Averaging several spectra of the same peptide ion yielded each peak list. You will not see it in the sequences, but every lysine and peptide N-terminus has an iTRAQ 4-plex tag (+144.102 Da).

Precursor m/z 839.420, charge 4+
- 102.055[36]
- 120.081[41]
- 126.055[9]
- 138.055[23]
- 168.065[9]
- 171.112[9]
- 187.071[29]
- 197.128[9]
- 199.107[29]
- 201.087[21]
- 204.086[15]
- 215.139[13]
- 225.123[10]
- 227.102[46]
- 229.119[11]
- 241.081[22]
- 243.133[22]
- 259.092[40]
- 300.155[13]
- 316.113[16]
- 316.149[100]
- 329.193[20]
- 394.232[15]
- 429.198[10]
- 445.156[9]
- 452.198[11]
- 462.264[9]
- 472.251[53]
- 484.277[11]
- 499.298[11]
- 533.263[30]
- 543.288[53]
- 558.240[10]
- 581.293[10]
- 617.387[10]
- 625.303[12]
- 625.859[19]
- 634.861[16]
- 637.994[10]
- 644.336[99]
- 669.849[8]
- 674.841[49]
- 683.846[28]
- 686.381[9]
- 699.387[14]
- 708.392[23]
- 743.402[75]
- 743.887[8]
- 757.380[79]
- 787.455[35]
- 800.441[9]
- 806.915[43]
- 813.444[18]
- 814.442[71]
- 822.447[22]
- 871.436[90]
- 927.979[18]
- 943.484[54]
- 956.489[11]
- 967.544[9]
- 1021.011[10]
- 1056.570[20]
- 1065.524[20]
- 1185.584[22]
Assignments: 316.149 y3; 472.251 y4; 543.288 y5; 644.336 y6; 743.402 y7; 814.442 y8; 943.484 y9; 1056.570 y10; 617.387 b3; 683.846 b10++; 757.380 b11++; 806.915 b12++; 871.436 b13++; 927.979 b14++; 956.489 b15++; 1021.011 b16++; 201.087 y2-H2O; 787.455 b5-H3PO4; 394.232 b5-H3PO4++; 1065.524 b7-H2O; 533.263 b7-H2O++; 625.303 b9-H2O++; 634.861 b10-H3PO4++; 674.841 b10-H2O++; 708.392 b11-H3PO4++; 822.447 b13-H3PO4++; 171.112 int LG; 187.071 int GE; 199.107 int PT; 215.139 int EL-CO; 225.123 int EL-H2O; 227.102 int PE; 229.119 int VE; 241.081 int EE-H2O; 243.133 int EL; 259.092 int EE; 300.155 int ELG; 316.113 int GEE; 329.193 int TAR; 429.198 int ELGE; 445.156 int GEEE; 102.055 Imm-E; 120.081 Imm-F
Ranking:
  AEKTS(ph)PTPSVFVELGEEELEAVTARPEA (prob. 85%)
  AEKT(ph)SPTPSVFVELGEEELEAVTARPEA (prob. 15%)
Too few site-determining ions to place the modification firmly.
Modified residues: phosphorylation on S5; Chemical formula: C138[13C]6H233N34[15N]2O53P; Bonds covered: 16 of 27; Order not shown by the fragments: A1-K3, T4-V10, P26-A28

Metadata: The sample analysed here came from Mus musculus. For these spectra the fragmentation method was HCD.